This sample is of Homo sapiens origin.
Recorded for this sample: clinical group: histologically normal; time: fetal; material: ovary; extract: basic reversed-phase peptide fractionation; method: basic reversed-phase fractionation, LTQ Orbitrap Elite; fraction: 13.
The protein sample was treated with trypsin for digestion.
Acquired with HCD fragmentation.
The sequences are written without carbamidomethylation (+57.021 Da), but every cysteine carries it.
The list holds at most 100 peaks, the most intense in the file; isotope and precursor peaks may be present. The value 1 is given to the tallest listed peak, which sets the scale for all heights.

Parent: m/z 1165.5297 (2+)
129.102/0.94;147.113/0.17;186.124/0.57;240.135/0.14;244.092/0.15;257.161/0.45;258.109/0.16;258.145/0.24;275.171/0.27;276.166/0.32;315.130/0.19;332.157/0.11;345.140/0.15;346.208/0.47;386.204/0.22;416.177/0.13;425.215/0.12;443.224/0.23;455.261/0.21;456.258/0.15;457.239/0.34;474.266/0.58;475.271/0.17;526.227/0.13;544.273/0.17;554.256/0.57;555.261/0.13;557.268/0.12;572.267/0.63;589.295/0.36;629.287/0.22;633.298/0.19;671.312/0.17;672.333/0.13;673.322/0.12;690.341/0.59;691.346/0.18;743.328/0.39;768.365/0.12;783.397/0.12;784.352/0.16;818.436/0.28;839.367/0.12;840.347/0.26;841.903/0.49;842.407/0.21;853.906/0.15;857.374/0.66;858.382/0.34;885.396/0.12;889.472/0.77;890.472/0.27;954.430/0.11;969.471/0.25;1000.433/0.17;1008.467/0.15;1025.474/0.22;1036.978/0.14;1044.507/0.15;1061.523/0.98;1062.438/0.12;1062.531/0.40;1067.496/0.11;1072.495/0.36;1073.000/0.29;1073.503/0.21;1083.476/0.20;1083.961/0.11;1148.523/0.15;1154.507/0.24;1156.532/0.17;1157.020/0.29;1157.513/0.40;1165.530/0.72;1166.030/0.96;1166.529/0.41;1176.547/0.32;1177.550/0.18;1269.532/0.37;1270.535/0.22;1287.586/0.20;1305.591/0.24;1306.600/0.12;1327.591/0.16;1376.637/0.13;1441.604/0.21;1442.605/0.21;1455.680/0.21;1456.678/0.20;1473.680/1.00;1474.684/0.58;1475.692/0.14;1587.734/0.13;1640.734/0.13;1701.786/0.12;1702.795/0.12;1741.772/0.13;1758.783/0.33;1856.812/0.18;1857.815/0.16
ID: ADAGKEGNNPAEN[Deamidated]GDAKTDQAQK [0.99]
Modifications: deamidation on N13
Formula: C92H148N30O41
Matched intensity: 83%
Cleavages seen: 20 of 22
Residues the ladder does not order: A1-D2, G14-D15
Fragment assignments:
| m/z | ion |
|---|---|
| 147.113 | y1 +K |
| 275.171 | y2 +Q |
| 346.208 | y3 +A |
| 474.266 | y4 +Q |
| 589.295 | y5 +D |
| 690.341 | y6 +T |
| 818.436 | y7 +K |
| 889.472 | y8 +A |
| 1061.523 | y10 +GD |
| 1176.547 | y11 +N[Deamidated] |
| 1305.591 | y12 +E |
| 1376.637 | y13 +A |
| 1473.680 | y14 +P |
| 1587.734 | y15 +N |
| 1701.786 | y16 +N |
| 1758.783 | y17 +G |
| 1008.467 | y19++ +KE |
| 1036.978 | y20++ +G |
| 1072.495 | y21++ +A |
| 258.109 | b3 +ADA |
| 315.130 | b4 +G |
| 443.224 | b5 +K |
| 572.267 | b6 +E |
| 629.287 | b7 +G |
| 743.328 | b8 +N |
| 857.374 | b9 +N |
| 954.430 | b10 +P |
| 1025.474 | b11 +A |
| 1154.507 | b12 +E |
| 1269.532 | b13 +N[Deamidated] |
| 1741.772 | b18 |
| 129.102 | y1-H2O |
| 257.161 | y2-H2O |
| 258.145 | y2-NH3 |
| 456.258 | y4-H2O |
| 457.239 | y4-NH3 |
| 672.333 | y6-H2O |
| 673.322 | y6-NH3 |
| 1044.507 | y10-NH3 |
| 1287.586 | y12-H2O |
| 1455.680 | y14-H2O |
| 425.215 | b5-H2O |
| 554.256 | b6-H2O |
| 839.367 | b9-H2O |
| 840.347 | b9-NH3 |
| 1083.476 | b22-H2O++ |
| 1083.961 | b22-NH3++ |
| 544.273 | a6 |
| 1156.532 | prec-H2O++ |
| 1157.020 | prec-NH3++ |
| 1165.530 | prec++ |
| 186.124 | internal-GK |
| 244.092 | internal-DQ |
| 345.140 | internal-TDQ |
| 386.204 | internal-AGKE |
| 416.177 | internal-TDQA |
| 475.271 | y4 isotope |
| 555.261 | b6-H2O isotope |
| 691.346 | y6 isotope |
| 858.382 | b9 isotope |
| 890.472 | y8 isotope |
| 1062.531 | y10 isotope |
| 1073.000 | y21++ isotope |
| 1073.503 | y21++ 2nd isotope |
| 1157.513 | prec-NH3++ isotope |
| 1166.030 | prec++ isotope |
| 1166.529 | prec++ 2nd isotope |
| 1177.550 | y11 isotope |
| 1270.535 | b13 isotope |
| 1306.600 | y12 isotope |
| 1456.678 | y14-H2O isotope |
| 1474.684 | y14 isotope |
| 1475.692 | y14 2nd isotope |
| 1702.795 | y16 isotope |